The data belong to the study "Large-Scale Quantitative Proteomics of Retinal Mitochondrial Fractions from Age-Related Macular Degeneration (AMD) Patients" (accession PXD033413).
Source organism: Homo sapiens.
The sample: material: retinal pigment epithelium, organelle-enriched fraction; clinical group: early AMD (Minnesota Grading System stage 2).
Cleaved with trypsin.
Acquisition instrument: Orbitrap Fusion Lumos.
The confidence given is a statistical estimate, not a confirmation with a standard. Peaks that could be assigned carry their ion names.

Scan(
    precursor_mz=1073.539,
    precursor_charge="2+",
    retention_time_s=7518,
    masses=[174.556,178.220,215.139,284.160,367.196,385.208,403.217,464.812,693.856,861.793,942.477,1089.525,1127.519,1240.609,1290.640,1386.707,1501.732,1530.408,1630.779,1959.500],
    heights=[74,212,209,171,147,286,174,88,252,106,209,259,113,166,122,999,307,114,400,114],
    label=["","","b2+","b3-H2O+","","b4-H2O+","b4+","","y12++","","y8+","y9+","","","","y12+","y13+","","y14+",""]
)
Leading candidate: ITSTIEDPSIFGHVEEMLK
Conf.: 90%
Calculated monoisotopic mass: 2145.0664 Da; Matched intensity: 72%; Backbone bonds with an ion: 7 of 18; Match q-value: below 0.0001; Organism: Homo sapiens; Measured neutral mass: 2145.063 Da